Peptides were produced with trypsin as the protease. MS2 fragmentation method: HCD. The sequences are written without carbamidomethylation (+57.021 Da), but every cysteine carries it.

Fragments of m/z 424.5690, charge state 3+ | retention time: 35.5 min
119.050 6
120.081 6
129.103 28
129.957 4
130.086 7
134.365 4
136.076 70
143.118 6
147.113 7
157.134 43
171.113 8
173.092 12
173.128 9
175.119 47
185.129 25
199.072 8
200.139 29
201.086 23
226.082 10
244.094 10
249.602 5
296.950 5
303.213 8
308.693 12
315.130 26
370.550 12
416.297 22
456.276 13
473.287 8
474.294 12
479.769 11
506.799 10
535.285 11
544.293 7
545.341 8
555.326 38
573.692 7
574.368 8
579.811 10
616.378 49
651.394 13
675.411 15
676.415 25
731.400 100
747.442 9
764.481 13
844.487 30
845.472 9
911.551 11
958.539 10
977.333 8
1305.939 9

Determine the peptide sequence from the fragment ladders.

Given a precursor m/z of 424.5690 and a charge of 3+, the neutral mass equals 1270.685 Da.

y ladder as read from the C-terminus, with water plus a proton (19.018) as the base:
y1 175.119: +156.101 = R
y2 303.213: +128.094 = K
y3 416.297: +113.084 = L/I
y4 545.341: +129.044 = perhaps E
y5 616.378: +71.037 = A
y6 731.400: +115.022 = D
y7 844.487: +113.087 = L/I
y8 958.539: +114.052 = N
Gap from the last y ion to MH+: 313.15 = a gap that this step does not resolve

That gives (313.15 Da)NLDA(129.044 Da)LKR; these steps do not settle the rest. L is written for L/I.

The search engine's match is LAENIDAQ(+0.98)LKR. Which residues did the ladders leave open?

LAE weighs 313.164, for the gap of 313.15.
Q(+0.98) weighs 129.043, for the gap of 129.044.
Its calculated mass is 1270.688 Da, and the precursor gives 1270.685.

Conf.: high
Assigned peaks:
| m/z | ion |
|---|---|
| 731.400 | y6 |
| 616.378 | y5 |
| 175.119 | y1 |
| 157.134 | a2 |
| 844.487 | y7 |
| 200.139 | y3-NH3 2+ |
| 315.130 | int AEN |
| 185.129 | b2 |
| 201.086 | int AE |
| 416.297 | y3 |
| 173.092 | int AE-CO |
| 308.693 | y5 2+ |
| 535.285 | y9-H2O 2+ |
| 479.769 | y8 2+ |
| 958.539 | y8 |
| 226.082 | int EN-H2O |
| 244.094 | int EN |
| 579.811 | y10 2+ |
| 545.341 | y4 |
| 303.213 | y2 |
| 544.293 | y9 2+ |